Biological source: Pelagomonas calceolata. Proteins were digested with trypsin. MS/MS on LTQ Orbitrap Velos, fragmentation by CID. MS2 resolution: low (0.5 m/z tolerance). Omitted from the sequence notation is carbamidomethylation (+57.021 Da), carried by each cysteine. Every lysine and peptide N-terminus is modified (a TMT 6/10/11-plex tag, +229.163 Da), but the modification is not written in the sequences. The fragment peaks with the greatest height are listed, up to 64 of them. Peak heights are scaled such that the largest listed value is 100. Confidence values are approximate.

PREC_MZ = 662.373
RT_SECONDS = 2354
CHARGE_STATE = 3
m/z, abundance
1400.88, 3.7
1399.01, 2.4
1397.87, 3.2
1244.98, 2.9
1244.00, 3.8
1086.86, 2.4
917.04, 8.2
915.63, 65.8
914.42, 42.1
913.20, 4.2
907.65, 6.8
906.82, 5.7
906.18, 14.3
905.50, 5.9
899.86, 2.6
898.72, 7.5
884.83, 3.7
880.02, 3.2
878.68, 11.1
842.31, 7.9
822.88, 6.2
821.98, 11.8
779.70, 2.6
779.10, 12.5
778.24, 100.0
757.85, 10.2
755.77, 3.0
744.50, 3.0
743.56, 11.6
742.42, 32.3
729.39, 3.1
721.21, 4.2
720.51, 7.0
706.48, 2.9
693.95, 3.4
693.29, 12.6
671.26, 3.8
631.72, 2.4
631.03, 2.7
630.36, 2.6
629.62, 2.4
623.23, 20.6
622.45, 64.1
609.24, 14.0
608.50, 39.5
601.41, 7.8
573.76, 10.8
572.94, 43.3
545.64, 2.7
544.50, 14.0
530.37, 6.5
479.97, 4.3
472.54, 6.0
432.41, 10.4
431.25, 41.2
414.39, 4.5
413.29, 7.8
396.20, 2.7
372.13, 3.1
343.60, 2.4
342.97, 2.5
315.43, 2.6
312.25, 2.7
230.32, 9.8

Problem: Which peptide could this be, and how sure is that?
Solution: IEEKEGVPVDQQR (99%)

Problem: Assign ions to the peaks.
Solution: 431.25: y_3+, 742.42: y_6+, 693.29: y_10++, 757.85: y_11++, 821.98: y_12++, 601.41: b_3+, 479.97: b_4++, 544.50: b_5++, 572.94: b_6++, 622.45: b_7++, 720.51: b_9++, 778.24: b_10++, 906.18: b_12++, 413.29: y_3-H2O+, 315.43: a_1+, 432.41: y_3+ M+1, 743.56: y_6+ M+1